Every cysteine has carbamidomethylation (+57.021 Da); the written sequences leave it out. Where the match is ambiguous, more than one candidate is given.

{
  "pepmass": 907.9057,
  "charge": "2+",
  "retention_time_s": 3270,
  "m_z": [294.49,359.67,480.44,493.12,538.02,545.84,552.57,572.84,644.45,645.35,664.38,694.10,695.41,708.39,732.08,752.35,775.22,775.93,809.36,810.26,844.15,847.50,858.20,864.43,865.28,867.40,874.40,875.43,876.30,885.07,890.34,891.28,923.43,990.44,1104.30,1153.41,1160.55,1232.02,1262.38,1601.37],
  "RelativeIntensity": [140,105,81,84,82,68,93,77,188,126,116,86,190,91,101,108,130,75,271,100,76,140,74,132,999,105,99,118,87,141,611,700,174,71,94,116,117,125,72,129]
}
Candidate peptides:
  EAAQM[Oxidation]DMVNDGVEDLR[Label:13C(6)] (0.85)
PTMs: oxidation on M5 and a heavy SILAC label on R16
Formula: C65[13C]6H117N21O30S2
Theoretical neutral mass: 1813.7918 Da
Share of listed intensity explained: 27%
Bonds covered: 7 of 15
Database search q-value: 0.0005
From protein: Glutathione S-transferase P 1 (Gstp1, P19157)
Position in protein: 86-101
Neutral mass: 1813.797 Da
Order not fixed by the main ion series: E1-Q4, M5-D6, M7-V8, G11-V12, E13-D14, L15-R16
Peak labels:
- y2, 294.49
- y4, 538.02
- y6, 694.10
- y12²⁺, 708.39
- b7-H2O, 775.22
- y7, 809.36
- y7 iso1, 810.26
- a8, 864.43
- b8-H2O, 874.40
- b8-NH3, 875.43
- y8, 923.43
- b10-NH3, 1104.30
- y10, 1153.41
- b11-H2O, 1160.55

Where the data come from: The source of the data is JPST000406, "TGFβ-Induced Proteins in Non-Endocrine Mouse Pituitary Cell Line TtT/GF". Biological source: Mus musculus. The sample: strain: TtT/GF; material: cultured cells; silac mix: vehicle (light) and SB431542 TGFβ receptor I inhibitor (heavy); fraction: fraction 1. The proteins underwent trypsin digestion. The instrument was LTQ Orbitrap. Low-resolution MS/MS; allow 0.5 m/z on fragment masses.